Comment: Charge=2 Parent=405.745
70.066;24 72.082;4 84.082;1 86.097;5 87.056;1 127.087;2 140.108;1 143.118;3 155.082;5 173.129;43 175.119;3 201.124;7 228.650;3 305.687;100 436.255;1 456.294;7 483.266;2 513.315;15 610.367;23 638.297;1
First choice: SLPGPK[Propionyl]R, very likely, 90%
Backbone bonds with an ion: 4 of 6; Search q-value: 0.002; Source protein: ATP-dependent RNA helicase DHX15 (DHX15, O43143); Protein's organism: Homo sapiens; Residues the ladder does not order: S1-L2, P5-K6
Ion assignments:
70.066;24[imm(P)] 72.082;4[none] 84.082;1[none] 86.097;5[imm(L/I)] 87.056;1[none] 127.087;2[internal PG-CO] 140.108;1[none] 143.118;3[none] 155.082;5[internal PG] 173.129;43[a2] 175.119;3[y1] 201.124;7[b2] 228.650;3[none] 305.687;100[y5++] 436.255;1[internal PGPK[Propionyl]] 456.294;7[y3] 483.266;2[none] 513.315;15[y4] 610.367;23[y5] 638.297;1[none]

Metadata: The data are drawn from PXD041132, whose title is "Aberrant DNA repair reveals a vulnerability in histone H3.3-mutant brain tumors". Derived from Homo sapiens. Conditions of this sample: strain: U2OS; material: cells (histone gel bands from total extract). Enzyme used for proteolysis: trypsin. Note that the data were acquired on Q Exactive HF with HCD fragmentation.